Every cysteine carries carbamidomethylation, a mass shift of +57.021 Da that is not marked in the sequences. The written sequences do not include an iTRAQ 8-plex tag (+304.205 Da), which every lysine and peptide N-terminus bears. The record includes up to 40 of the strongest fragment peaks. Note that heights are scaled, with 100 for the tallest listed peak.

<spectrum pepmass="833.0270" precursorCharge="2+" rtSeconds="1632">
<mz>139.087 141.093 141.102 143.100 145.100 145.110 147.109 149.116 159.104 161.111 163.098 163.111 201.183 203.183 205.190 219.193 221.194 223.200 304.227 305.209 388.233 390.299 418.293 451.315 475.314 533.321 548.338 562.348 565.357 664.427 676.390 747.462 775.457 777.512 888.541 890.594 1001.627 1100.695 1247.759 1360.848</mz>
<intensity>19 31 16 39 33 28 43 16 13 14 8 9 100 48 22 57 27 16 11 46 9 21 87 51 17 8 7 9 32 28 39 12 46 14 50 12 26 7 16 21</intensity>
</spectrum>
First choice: IGSNVLIVNK [secure]
Formula: C61[13C]14H133N19[15N]2O20 | Intensity explained: 47% | Bond coverage: 9 of 9 | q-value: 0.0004 | From protein: Glucose-1-phosphate adenylyltransferase (glgC, B0JJI5) | Residues: 386-395 | Neutral mass: 1664.039 Da | Stretches of unproven order: none
Explained peaks:
418.29,b1
451.32,y1
888.54,b6
775.46,b5
305.21,cleaved tag
676.39,b4
565.36,y2
664.43,y3
1001.63,b7
390.30,a1
475.31,b2
1247.76,y9
777.51,y4
747.46,a5
890.59,y5
562.35,b3
1100.70,b8
548.34,y2-17

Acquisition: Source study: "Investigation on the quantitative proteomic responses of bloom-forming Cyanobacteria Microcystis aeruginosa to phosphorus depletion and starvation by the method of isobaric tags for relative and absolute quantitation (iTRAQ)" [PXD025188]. Sample from Microcystis aeruginosa. Sample conditions: strain: FACHB-905; material: cells; medium: BG-11 with varied phosphorus; time: 7 days; mixed conditions: phosphorus 5.4 mg/L (2 replicates), 0.054 mg/L (3 replicates), 0 mg/L (3 replicates); fraction: SCX fraction 5. Cleavage enzyme: trypsin. Mass spectrometer: Q Exactive HF. Fragmentation method: HCD.